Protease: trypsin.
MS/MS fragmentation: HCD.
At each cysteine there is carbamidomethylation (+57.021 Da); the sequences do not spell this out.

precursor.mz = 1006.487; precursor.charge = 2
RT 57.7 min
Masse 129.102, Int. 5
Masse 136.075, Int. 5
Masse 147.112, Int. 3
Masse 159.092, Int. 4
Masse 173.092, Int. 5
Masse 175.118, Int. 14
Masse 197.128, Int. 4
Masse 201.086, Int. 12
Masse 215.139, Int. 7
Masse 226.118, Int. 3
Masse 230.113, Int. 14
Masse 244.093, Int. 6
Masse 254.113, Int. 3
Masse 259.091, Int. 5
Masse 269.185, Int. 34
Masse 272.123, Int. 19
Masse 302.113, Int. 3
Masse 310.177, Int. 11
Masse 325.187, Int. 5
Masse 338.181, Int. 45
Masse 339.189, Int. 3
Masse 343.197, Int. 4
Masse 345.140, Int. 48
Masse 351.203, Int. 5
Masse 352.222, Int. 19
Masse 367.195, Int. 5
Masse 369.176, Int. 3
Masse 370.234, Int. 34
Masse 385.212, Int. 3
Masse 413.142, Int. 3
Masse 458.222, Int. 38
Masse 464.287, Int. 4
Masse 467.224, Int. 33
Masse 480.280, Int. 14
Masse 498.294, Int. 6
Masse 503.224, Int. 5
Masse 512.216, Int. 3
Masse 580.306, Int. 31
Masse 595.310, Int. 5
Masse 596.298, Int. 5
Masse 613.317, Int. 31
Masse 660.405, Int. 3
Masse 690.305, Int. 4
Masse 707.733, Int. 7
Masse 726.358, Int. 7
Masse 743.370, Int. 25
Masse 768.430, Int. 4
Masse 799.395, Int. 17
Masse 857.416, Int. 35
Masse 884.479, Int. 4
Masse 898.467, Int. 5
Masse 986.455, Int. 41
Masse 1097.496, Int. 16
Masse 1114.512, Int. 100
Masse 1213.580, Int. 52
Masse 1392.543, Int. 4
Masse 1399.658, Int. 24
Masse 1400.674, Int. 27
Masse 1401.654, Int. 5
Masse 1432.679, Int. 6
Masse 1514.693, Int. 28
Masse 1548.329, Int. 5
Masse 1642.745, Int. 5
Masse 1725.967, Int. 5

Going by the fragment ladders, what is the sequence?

The neutral mass of the precursor (m/z 1006.487, 2+) is 2010.959 Da.

The y ladder begins at 19.018 (water plus a proton) and is read from the C-terminus:
y1 175.118: +156.100 = R
y2 338.181: +163.063 = Y
y3 467.224: +129.043 = E
y4 580.306: +113.082 = L/I
y5 743.370: +163.064 = Y
y6 857.416: +114.046 = N
y7 986.455: +129.039 = E
y8 1114.512: +128.057 = Q
y9 1213.580: +99.068 = V
y10 1399.658: +186.078 = W
y11 1514.693: +115.035 = D
y12 1642.745: +128.052 = Q
Subtract the last y ion from the whole peptide (MH+): 369.22 = a gap of unknown composition

b ions in order from the N-terminus, measured from a proton (1.007):
b(n) 269.185: +268.178 = a gap of unknown composition
b(n) 370.234: +101.049 = T
b(n) 498.294: +128.060 = Q
b(n) 613.317: +115.023 = D
b(n) 799.395: +186.078 = W
b(n) 898.467: +99.072 = V
b(n) 1432.679: +534.212 = a gap of unknown composition

Combined: [gap 268.178]TQDWVQENYLEYR. These steps give only the mass of each gap. L is written for L/I.

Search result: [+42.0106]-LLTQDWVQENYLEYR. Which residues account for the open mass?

The gap of 268.178 is [+42.0106]-LL, calculated 268.179.
The peptide's calculated mass is 2010.969 Da.

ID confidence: confident
Peak labels: 175.118 y1; 338.181 y2; 467.224 y3; 580.306 y4; 743.370 y5; 857.416 y6; 986.455 y7; 1114.512 y8; 1213.580 y9; 1399.658 y10; 1514.693 y11; 1642.745 y12; 269.185 b2; 370.234 b3; 498.294 b4; 613.317 b5; 799.395 b6; 898.467 b7; 1432.679 b11; 1097.496 y8-NH3; 352.222 b3-H2O; 480.280 b4-H2O; 595.310 b5-H2O; 197.128 internal LT-H2O; 215.139 internal LT; 230.113 internal TQ; 244.093 internal QD; 302.113 internal DW; 325.187 internal LTQ-H2O; 343.197 internal LTQ; 345.140 internal TQD; 458.222 internal LTQD; 136.075 immonium Y; 159.092 immonium W